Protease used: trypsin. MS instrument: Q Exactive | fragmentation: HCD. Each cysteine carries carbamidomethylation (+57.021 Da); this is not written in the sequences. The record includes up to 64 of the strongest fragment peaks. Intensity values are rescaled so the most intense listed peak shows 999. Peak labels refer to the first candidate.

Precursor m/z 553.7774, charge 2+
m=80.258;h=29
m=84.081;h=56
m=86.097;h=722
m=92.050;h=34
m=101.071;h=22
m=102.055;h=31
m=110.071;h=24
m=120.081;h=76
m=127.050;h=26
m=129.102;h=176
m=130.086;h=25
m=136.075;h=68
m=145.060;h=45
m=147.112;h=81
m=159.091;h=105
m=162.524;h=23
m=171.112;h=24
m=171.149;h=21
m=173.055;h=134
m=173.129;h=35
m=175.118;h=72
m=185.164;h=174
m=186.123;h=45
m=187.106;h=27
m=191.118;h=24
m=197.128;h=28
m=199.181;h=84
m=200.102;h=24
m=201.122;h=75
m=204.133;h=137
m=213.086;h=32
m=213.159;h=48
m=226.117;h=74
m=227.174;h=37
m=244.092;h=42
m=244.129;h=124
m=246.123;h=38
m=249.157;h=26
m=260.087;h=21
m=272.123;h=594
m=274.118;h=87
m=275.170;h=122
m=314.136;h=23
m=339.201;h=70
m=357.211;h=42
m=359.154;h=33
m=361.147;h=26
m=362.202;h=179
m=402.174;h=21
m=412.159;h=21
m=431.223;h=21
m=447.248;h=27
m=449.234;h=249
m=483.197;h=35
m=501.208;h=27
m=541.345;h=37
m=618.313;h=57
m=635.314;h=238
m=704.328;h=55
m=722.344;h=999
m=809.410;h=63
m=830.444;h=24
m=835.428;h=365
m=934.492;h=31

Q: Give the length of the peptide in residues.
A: A total of 11 residues.

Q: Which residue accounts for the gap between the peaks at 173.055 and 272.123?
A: With a residue mass of 99.068, valine (V) matches the gap of 99.068.

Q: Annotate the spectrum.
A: 147.11: y1 +K | 204.13: y2 +G | 275.17: y3 +A | 362.20: y4 +S | 449.23: y5 +S | 635.31: y6 +W | 722.34: y7 +S | 835.43: y8 +I | 934.49: y9 +V | 173.06: b2 +GD | 272.12: b3 +V | 129.10: y1-H2O | 130.09: y1-NH3 | 186.12: y2-H2O | 187.11: y2-NH3 | 431.22: y5-H2O | 704.33: y7-H2O | 145.06: a2 | 244.13: a3 | 173.13: internal IS-CO | 185.16: internal VI-CO | 201.12: internal IS | 213.16: internal VI | 246.12: internal SW-CO | 274.12: internal SW | 361.15: internal SWS | 84.08: imm(K-NH3) | 86.10: imm(L/I) | 159.09: imm(W)

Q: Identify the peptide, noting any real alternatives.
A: {"GDVISWSSAGK": "near certain"}

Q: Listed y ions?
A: y1, y2, y3, y4, y5, y6, y7, y8 and y9.